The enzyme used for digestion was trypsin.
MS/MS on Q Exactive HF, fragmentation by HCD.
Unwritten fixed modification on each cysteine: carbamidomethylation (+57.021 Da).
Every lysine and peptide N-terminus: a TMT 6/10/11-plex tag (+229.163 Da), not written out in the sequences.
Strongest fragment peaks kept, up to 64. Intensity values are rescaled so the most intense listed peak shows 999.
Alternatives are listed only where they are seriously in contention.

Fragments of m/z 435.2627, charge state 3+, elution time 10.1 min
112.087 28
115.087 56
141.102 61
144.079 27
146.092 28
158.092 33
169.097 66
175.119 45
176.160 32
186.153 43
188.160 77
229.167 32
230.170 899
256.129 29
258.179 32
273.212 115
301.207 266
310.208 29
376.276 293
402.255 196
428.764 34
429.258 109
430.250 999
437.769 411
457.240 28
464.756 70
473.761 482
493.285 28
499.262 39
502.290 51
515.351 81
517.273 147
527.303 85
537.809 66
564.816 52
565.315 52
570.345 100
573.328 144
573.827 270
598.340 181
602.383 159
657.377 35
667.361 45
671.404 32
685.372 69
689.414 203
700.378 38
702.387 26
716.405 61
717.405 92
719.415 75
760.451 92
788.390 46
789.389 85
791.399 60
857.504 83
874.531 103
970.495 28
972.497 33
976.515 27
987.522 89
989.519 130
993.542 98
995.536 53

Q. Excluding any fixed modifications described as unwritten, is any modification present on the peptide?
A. No, none to report.

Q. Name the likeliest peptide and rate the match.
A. AEPASSRK [0.99]

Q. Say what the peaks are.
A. 112.087 (imm R-NH3); 141.102 (internal PA-CO); 169.097 (internal PA); 230.170 (intact tag); 256.129 (internal PAS); 258.179 (y2-NH3++); 273.212 (a1); 301.207 (b1); 310.208 (y3++); 376.276 (y1); 402.255 (a2); 428.764 (y6-H2O++); 429.258 (precursor-H2O+++); 430.250 (b2); 437.769 (y6++); 464.756 (b7++); 493.285 (y7-H2O++); 499.262 (internal PASSR); 502.290 (y7++); 515.351 (y2-NH3); 527.303 (b3); 570.345 (a4); 598.340 (b4); 602.383 (y3-NH3); 657.377 (a5); 667.361 (b5-H2O); 685.372 (b5); 689.414 (y4-NH3); 760.451 (y5-NH3); 857.504 (y6-NH3); 874.531 (y6)

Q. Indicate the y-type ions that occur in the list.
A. y1, y3, y6 and y7.